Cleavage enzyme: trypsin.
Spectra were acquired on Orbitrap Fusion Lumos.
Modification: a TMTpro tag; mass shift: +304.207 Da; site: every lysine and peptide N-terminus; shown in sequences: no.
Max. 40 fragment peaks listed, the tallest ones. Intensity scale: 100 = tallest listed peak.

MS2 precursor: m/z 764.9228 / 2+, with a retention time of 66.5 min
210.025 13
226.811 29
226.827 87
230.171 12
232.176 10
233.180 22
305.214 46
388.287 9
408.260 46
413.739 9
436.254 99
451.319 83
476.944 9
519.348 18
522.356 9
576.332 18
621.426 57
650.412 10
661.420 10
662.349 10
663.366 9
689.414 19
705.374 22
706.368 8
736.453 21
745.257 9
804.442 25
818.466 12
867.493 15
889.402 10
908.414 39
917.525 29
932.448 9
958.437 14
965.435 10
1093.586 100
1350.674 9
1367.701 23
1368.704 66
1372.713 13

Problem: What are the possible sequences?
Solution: MPEMDGIK (confidence 0.99)

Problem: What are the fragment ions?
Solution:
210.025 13 n/a
226.811 29 n/a
226.827 87 n/a
230.171 12 n/a
232.176 10 n/a
233.180 22 n/a
305.214 46 cleaved tag
388.287 9 n/a
408.260 46 a1
413.739 9 n/a
436.254 99 b1
451.319 83 y1
476.944 9 n/a
519.348 18 n/a
522.356 9 n/a
576.332 18 n/a
621.426 57 y3
650.412 10 n/a
661.420 10 n/a
662.349 10 b3
663.366 9 n/a
689.414 19 n/a
705.374 22 n/a
706.368 8 n/a
736.453 21 y4
745.257 9 n/a
804.442 25 n/a
818.466 12 n/a
867.493 15 y5
889.402 10 n/a
908.414 39 b5
917.525 29 n/a
932.448 9 n/a
958.437 14 n/a
965.435 10 b6
1093.586 100 y7
1350.674 9 n/a
1367.701 23 n/a
1368.704 66 n/a
1372.713 13 n/a

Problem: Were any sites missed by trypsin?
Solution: No.

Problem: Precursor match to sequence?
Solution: Since the calculated m/z is 764.9216, the error works out to +1.6 ppm.